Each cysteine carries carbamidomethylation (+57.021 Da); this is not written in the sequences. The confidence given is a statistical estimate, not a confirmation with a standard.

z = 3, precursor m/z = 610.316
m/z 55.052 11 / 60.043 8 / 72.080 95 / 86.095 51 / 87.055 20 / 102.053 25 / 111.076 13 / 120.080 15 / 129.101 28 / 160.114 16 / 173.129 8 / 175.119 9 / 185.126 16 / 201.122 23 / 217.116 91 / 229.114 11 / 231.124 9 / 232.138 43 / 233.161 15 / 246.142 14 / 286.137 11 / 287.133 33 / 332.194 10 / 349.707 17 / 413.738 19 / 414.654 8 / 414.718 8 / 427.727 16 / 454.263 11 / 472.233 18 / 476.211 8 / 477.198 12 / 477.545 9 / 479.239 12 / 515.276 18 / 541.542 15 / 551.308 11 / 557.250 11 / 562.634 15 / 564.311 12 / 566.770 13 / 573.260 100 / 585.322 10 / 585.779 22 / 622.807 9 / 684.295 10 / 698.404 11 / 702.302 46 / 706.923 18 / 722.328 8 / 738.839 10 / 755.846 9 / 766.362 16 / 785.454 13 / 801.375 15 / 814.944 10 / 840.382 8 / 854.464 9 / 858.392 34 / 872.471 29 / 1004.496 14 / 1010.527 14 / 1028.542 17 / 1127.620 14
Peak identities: 175.119 = y1 +R; 232.138 = y2 +G; 476.211 = y4 +DE; 573.260 = y5 +P; 287.133 = y5(2+); 702.302 = y6 +E; 801.375 = y7 +V; 858.392 = y8 +G; 479.239 = y9(2+) +V; 622.807 = y12(2+) +LSS; 229.114 = b2 +DL; 472.233 = b4 +KD; 585.322 = b5 +I; 698.404 = b6 +L; 349.707 = b6(2+); 785.454 = b7 +S; 872.471 = b8 +S; 1028.542 = b10 +VG; 1127.620 = b11 +V; 564.311 = b11(2+); 684.295 = y6-H2O; 840.382 = y8-H2O; 854.464 = b8-H2O; 427.727 = b8-H2O(2+); 201.122 = a2; 286.137 = int(GVE); 60.043 = Imm-S; 72.080 = Imm-V; 86.095 = Imm-L/I; 102.053 = Imm-E
Candidates:
- DLKDILSSVGVEPDEGR [99%]
Mods: none; Formula: C77H129N21O30; Calculated monoisotopic mass: 1827.9214 Da; Share of listed intensity explained: 57%; Neutral mass: 1827.926 Da; Termini: one end was not made by the enzyme

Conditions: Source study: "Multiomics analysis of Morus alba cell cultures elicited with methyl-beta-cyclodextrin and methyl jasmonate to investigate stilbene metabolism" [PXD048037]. Sample from Morus alba. Recorded for this sample: material: suspension culture cells; extract: total protein, phenol extraction, tryptic digest. Proteolysis was carried out with trypsin. Instrument used: 6550 iFunnel Q-TOF LC/MS. Fragmentation used: CID.